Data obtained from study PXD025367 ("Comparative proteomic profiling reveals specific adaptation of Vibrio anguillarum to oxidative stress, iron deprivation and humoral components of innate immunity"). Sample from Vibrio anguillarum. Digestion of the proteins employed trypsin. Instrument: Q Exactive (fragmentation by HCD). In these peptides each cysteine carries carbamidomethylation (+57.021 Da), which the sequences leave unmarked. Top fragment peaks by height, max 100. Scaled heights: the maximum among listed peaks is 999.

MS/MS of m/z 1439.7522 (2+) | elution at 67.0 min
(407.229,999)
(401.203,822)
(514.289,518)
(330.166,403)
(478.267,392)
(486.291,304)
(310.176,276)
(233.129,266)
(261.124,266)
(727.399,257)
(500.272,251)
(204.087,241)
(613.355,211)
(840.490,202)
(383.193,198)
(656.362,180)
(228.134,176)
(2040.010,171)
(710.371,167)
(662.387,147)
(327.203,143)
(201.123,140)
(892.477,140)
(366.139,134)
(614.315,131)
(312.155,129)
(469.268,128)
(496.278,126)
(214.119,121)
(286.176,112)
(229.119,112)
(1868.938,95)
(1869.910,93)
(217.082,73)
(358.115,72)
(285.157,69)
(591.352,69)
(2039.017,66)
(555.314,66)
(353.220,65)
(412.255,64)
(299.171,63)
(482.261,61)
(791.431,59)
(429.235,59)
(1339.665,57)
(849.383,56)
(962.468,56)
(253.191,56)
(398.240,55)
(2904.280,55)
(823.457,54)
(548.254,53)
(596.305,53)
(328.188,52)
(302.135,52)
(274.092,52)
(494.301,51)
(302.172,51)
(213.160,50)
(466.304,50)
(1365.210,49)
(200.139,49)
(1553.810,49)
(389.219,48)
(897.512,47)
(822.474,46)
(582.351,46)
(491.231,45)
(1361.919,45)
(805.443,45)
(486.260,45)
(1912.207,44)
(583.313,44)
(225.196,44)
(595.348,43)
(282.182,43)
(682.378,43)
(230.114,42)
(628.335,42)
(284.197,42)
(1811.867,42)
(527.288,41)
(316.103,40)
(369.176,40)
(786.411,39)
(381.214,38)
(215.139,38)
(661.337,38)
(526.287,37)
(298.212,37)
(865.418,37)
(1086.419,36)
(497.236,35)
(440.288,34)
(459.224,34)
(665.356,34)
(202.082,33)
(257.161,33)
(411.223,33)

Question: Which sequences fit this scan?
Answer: AITDIVNIGIGGSDLGPYMVTEALAPYK
Posterior probability: 99%

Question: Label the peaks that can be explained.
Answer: 200.14 is internal NI-CO; 201.12 is internal VT; 202.08 is internal GGS; 213.16 is internal IV; 214.12 is internal VN; 215.14 is internal IT; 217.08 is internal TD; 228.13 is internal NI; 229.12 is internal DI; 233.13 is internal PY-CO; 261.12 is internal PY; 282.18 is internal LAP; 284.20 is internal IGI; 285.16 is internal NIG; 286.18 is b(3); 302.14 is internal TEA; 310.18 is y(2); 312.16 is internal ITD-H2O; 327.20 is internal IVN; 328.19 is internal DIV; 330.17 is internal ITD; 353.22 is internal ALAP; 383.19 is b(4)-H2O; 389.22 is y(3)-H2O; 398.24 is internal NIGI; 401.20 is b(4); 407.23 is y(3); 429.24 is internal TDIV; 440.29 is internal IVNI; 478.27 is y(4); 486.29 is a(5); 491.23 is internal PYMV; 496.28 is b(5)-H2O; 514.29 is b(5); 591.35 is y(5); 595.35 is b(6)-H2O; 613.36 is b(6); 662.39 is y(6); 710.37 is b(7)-NH3; 727.40 is b(7); 791.43 is y(7); 822.47 is b(8)-H2O; 823.46 is b(8)-NH3; 840.49 is b(8); 892.48 is y(8); 897.51 is b(9); 2039.02 is y(20)

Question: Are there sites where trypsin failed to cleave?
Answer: No missed cleavages.